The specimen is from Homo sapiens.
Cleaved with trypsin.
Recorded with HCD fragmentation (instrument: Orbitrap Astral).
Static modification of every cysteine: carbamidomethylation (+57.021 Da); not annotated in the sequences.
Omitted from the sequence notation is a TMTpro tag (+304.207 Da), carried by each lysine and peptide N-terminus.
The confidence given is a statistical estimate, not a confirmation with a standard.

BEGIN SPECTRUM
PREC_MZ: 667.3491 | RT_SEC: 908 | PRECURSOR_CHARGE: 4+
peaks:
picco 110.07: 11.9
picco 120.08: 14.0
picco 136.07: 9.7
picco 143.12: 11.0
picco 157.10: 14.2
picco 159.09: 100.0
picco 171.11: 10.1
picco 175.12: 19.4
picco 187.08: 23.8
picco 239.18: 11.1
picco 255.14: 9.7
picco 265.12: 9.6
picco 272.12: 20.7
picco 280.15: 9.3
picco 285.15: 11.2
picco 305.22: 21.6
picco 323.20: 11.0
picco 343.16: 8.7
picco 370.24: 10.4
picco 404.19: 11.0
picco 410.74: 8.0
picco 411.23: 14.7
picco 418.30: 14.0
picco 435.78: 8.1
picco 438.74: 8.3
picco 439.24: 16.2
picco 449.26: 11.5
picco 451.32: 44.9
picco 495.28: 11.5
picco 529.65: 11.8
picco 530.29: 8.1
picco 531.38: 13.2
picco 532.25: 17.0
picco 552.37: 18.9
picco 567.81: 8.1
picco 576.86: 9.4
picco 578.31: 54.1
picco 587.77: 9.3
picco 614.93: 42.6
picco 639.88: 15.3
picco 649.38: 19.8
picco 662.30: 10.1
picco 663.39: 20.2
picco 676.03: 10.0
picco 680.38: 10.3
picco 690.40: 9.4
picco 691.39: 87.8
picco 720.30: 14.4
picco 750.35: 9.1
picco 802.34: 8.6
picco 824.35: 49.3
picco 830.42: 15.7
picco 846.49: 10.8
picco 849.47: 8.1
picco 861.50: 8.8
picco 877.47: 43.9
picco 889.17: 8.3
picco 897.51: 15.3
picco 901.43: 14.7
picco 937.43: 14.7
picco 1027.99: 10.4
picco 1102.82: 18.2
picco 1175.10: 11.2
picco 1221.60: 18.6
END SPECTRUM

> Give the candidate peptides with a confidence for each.
GSELWLGVDALGLNIYEQNDR
Confidence: 99%
Other contenders: none

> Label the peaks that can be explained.
175.12 [y1], 404.19 [y3], 532.25 [y4], 824.35 [y6], 937.43 [y7], 1221.60 [y10], 449.26 [b2], 578.31 [b3], 691.39 [b4], 877.47 [b5], 830.42 [y15-NH3(2+)], 663.39 [a4], 849.47 [a5], 272.12 [internal GVD], 285.15 [internal GLN], 343.16 [internal GVDA], 136.07 [imm. Y], 159.09 [imm. W], 305.22 [tag ion]